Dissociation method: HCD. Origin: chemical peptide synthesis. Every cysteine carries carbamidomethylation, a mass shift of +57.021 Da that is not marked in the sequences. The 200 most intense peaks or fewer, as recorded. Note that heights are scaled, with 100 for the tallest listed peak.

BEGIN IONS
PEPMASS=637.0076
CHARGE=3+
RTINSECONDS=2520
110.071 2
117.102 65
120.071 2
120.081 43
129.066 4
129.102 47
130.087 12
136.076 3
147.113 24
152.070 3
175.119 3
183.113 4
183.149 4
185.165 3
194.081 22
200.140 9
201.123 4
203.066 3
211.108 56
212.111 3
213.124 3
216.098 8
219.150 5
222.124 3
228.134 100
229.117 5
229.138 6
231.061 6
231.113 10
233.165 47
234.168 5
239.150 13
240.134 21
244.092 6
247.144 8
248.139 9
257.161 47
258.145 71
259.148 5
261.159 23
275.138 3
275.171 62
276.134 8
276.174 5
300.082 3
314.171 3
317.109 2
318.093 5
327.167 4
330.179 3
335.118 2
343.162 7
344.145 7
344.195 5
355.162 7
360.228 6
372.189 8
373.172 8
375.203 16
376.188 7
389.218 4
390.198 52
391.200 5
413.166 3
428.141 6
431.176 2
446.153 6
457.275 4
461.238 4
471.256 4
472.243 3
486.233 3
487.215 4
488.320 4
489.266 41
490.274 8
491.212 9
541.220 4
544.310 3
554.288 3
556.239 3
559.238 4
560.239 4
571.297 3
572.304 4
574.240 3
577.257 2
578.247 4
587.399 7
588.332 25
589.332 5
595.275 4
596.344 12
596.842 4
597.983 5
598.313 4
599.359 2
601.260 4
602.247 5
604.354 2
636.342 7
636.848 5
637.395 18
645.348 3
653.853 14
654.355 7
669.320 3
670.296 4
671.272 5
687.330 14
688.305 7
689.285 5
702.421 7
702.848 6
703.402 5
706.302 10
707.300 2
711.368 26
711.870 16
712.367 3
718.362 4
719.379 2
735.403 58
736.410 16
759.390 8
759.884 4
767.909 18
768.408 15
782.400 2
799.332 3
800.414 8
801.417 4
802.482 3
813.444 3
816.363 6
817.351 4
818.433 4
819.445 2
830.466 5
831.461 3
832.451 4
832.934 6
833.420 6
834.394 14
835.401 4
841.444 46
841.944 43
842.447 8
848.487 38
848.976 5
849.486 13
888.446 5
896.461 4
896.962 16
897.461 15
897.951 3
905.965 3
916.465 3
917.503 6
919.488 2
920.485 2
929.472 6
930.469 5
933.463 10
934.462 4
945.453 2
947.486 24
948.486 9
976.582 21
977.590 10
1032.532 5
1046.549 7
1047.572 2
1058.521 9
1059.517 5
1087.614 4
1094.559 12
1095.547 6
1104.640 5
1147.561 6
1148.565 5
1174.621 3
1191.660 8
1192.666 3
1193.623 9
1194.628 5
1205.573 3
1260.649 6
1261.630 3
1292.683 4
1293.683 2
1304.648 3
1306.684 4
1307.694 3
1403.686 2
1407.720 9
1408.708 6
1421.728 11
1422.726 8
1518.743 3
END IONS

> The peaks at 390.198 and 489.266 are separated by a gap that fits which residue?
Spacing 99.068 -> valine (V), residue mass 99.068.

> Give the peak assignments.
147.11 [y1 +K], 275.17 [y2 +Q], 390.20 [y3 +D], 489.27 [y4 +V], 588.33 [y5 +V], 735.40 [y6 +F], 848.49 [y7 +I], 976.58 [y8 +K], 1104.64 [y9 +Q], 596.34 [y10++ +S], 653.85 [y11++ +D], 1421.73 [y12 +D], 711.37 [y12++], 767.91 [y13++ +L], 841.44 [y14++ +F], 228.13 [b2 +VQ], 375.20 [b3 +F], 129.10 [y1-H2O], 130.09 [y1-NH3], 257.16 [y2-H2O], 258.15 [y2-NH3], 372.19 [y3-H2O], 373.17 [y3-NH3], 472.24 [y4-NH3], 1087.61 [y9-NH3], 544.31 [y9-NH3++], 702.85 [y12-NH3++], 759.39 [y13-NH3++], 832.93 [y14-NH3++], 896.46 [y15-H2O++], 896.96 [y15-NH3++], 211.11 [b2-NH3], 471.26 [b4-NH3], 1304.65 [b11-NH3], 200.14 [a2], 201.12 [int LD-CO], 203.07 [int DS], 216.10 [int SQ], 219.15 [int FV-CO], 229.12 [int LD], 231.06 [int DD], 233.17 [int FL-CO], 244.09 [int DQ], 247.14 [int FV], 248.14 [int QF-CO], 261.16 [int FL], 276.13 [int QF], 300.08 [int DDS-H2O], 314.17 [int VVD], 318.09 [int DDS], 343.16 [int VDQ], 344.15 [int LDD], 344.20 [int SQK], 360.23 [int IFV], 376.19 [int FLD], 389.22 [int QFL], 431.18 [int LDDS], 446.15 [int DDSQ], 457.28 [int SQKI], 461.24 [int FVVD], 488.32 [int KIFV], 491.21 [int FLDD], 120.08 [immonium F], 212.11 [b2-NH3 iso1], 229.14 [b2 iso1], 234.17 [int FL-CO iso1], 259.15 [y2-NH3 iso1], 276.17 [y2 iso1], 391.20 [y3 iso1], 490.27 [y4 iso1], 589.33 [y5 iso1], 596.84 [y10++ iso1], 654.36 [y11++ iso1], 711.87 [y12++ iso1], 712.37 [y12++ iso2], 736.41 [y6 iso1], 768.41 [y13++ iso1], 841.94 [y14++ iso1], 842.45 [y14++ iso2], 849.49 [y7 iso1], 897.46 [y15-NH3++ iso1], 977.59 [y8 iso1], 1422.73 [y12 iso1]

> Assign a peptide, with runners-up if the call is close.
- VQFLDDSQKIFVVDQK 0.99

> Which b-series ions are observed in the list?
b2 and b3.

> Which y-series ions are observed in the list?
y1, y2, y3, y4, y5, y6, y7, y8, y9, y10, y11, y12, y13 and y14.

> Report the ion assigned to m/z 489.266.
The ion observed at m/z 489.266 is y4. It represents the last 4 residues (VDQK), charge 1+.